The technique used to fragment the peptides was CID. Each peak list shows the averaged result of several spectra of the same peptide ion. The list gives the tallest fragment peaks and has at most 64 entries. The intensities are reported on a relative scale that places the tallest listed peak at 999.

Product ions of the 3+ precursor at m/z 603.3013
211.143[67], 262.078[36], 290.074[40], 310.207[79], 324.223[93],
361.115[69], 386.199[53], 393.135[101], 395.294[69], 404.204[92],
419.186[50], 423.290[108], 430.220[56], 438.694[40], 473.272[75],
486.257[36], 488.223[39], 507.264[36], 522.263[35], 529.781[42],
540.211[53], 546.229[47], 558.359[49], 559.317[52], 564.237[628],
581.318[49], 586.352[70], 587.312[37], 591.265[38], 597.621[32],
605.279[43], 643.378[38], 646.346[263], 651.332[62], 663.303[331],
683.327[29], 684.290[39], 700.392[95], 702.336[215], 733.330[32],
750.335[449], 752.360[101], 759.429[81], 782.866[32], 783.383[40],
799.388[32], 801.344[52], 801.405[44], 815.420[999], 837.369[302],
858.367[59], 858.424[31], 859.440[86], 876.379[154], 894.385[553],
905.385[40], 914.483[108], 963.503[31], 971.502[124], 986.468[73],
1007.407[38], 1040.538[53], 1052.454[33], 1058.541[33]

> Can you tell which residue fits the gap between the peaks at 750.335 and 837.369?
The gap comes to 87.034. The residue that fits is serine (S), residue mass 87.032.

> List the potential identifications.
IPLVYGGDVGSSVC[+57.0215]EAGK (99%)

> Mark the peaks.
404.204: y4, 564.237: y5, 663.303: y6, 750.335: y7, 837.369: y8, 419.186: y8^2, 894.385: y9, 211.143: b2, 324.223: b3, 423.290: b4, 586.352: b5, 643.378: b6, 700.392: b7, 815.420: b8, 914.483: b9, 971.502: b10, 1058.541: b11, 386.199: y4-H2O, 546.229: y5-H2O, 876.379: y9-H2O, 438.694: y9-H2O^2, 488.223: y10-H2O^2, 684.290: y14-H2O^2, 1040.538: b11-H2O, 395.294: a4, 558.359: a5, 597.621: parent-NH3^3, 262.078: int. C[+57.0215]E-CO, 290.074: int. C[+57.0215]E, 310.207: int. PLV, 361.115: int. C[+57.0215]EA, 393.135: int. YGGD, 473.272: int. PLVY, 587.312: int. PLVYGG

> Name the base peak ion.
The annotation at m/z 815.420 is b8, which stands for the first 8 residues (IPLVYGGD), charge 1+.

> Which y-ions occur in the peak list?
y4, y5, y6, y7, y8 and y9.

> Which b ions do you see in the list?
b2, b3, b4, b5, b6, b7, b8, b9, b10 and b11.